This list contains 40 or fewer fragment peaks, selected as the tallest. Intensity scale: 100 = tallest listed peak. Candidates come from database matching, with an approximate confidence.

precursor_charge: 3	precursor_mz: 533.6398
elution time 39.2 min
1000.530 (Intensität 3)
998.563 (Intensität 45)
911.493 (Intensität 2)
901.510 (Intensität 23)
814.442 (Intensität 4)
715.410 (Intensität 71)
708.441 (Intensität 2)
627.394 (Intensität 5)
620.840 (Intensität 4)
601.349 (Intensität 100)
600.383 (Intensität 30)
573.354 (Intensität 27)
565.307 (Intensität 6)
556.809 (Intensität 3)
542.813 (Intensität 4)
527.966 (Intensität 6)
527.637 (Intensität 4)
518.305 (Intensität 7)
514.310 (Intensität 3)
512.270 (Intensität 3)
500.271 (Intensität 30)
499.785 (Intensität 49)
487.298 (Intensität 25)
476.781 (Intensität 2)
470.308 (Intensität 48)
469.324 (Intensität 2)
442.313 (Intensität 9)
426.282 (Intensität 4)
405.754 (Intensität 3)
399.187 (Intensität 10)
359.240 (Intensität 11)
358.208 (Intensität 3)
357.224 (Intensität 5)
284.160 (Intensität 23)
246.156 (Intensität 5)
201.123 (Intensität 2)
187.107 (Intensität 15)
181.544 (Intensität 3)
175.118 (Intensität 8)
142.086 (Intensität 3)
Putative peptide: RVTIMPK[Carboxymethyl]DIQLAR
Reliability: 75%
Peak identities: [(175.12, "y1"), (201.12, "int VT"), (246.16, "y2"), (284.16, "int PK[Carboxymethyl]"), (357.22, "b3"), (358.21, "y6++"), (359.24, "y3"), (399.19, "int PK[Carboxymethyl]D"), (442.31, "a4"), (470.31, "b4"), (487.30, "y4"), (499.79, "y8++"), (500.27, "b8++"), (512.27, "int PK[Carboxymethyl]DI"), (527.64, "precursor-H2O+++"), (527.97, "precursor-NH3+++"), (556.81, "b9++"), (565.31, "y9++"), (573.35, "a5"), (600.38, "y5"), (601.35, "b5"), (620.84, "b10++"), (715.41, "y6"), (901.51, "y7"), (998.56, "y8")]

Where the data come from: In terms of species, the sample is from Homo sapiens. Recorded for this sample: strain: JVM2; material: nuclear protein extract; genotype: BioID2-SOX11 fusion; treatment: doxycycline 0.1 ug/mL and biotin 50 uM; time: 24 h; extract: streptavidin pull-down of biotinylated proteins. Enzymatic digestion was performed using trypsin. Data were collected with HCD fragmentation on Orbitrap Fusion Lumos.